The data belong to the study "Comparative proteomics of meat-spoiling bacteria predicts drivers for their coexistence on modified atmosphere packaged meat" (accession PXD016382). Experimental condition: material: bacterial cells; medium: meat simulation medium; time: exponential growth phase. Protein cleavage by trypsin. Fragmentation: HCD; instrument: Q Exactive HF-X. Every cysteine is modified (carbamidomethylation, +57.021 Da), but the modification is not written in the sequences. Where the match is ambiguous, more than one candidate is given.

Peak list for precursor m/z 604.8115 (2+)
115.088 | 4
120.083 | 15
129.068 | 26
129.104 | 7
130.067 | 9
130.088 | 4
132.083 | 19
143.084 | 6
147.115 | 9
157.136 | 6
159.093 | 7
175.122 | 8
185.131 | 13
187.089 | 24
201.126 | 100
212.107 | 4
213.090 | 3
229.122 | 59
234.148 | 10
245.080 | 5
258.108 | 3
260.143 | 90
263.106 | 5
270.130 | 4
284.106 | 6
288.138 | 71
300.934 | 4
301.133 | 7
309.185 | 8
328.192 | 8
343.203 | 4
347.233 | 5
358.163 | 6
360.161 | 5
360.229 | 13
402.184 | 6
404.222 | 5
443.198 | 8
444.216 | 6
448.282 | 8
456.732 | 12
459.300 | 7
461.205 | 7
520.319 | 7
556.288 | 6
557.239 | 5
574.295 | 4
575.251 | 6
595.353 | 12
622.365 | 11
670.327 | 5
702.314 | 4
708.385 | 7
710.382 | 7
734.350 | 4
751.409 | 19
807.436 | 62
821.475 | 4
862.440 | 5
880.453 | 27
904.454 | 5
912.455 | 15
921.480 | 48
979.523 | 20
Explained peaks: 147.12 -> y1, 234.15 -> y2, 347.23 -> y3, 448.28 -> y4, 595.35 -> y5, 710.38 -> y6, 807.44 -> y7, 404.22 -> y7^2, 921.48 -> y8, 288.14 -> b2, 402.18 -> b3, 129.10 -> y1-H2O, 130.09 -> y1-NH3, 904.45 -> y8-NH3, 270.13 -> b2-H2O, 260.14 -> a2, 360.16 -> int PDF, 574.30 -> int PDFTI, 120.08 -> Imm-F, 159.09 -> Imm-W
Best candidate: TWNPDFTISK (confidence 0.99)
Formula: C56H81N13O17 | Matched intensity: 42% | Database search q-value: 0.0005 | Source protein: peptidylprolyl isomerase (BTBSAS_90081, A0A1D2KYS8) | Location: 146-155 | Observed mass: 1207.608 Da | Stretches of unproven order: T1-W2